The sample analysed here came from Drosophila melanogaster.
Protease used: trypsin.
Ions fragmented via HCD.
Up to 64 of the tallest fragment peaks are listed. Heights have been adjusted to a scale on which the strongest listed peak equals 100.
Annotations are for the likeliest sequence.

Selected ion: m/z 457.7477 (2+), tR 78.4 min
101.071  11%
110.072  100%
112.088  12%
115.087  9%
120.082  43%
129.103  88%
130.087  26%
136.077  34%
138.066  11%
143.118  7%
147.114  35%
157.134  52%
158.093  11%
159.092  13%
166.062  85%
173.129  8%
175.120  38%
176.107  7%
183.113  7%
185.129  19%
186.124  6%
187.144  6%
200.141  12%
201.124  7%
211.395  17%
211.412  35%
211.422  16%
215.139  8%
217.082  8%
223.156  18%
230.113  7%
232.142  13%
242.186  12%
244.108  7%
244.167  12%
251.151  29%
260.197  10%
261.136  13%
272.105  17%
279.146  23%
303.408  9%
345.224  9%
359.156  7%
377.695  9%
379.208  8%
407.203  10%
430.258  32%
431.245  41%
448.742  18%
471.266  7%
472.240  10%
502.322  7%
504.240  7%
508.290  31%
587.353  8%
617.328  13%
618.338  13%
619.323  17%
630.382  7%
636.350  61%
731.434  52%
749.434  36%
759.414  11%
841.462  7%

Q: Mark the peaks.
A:
- y1 +R, 175.120
- y2 +G, 232.142
- y3 +L, 345.224
- y4 +Y, 508.290
- y5 +Q, 636.350
- y6 +L, 749.434
- b1 +(+27.99)-H, 166.062
- b2 +L, 279.146
- b3 +Q, 407.203
- y1-NH3, 158.093
- y5-NH3, 619.323
- b2-H2O, 261.136
- a1, 138.066
- a2, 251.151
- a3, 379.208
- prec-H2O^2+, 448.742
- Imm-Q, 101.071
- Imm-H, 110.072
- Imm-R-NH3, 112.088
- Imm-Y, 136.077

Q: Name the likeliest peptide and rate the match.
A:
* (+27.99)-HLQYLGR: 0.90

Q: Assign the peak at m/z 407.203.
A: The peak at m/z 407.203 comes from b3, that is, the first 3 residues (HLQ), charge 1+.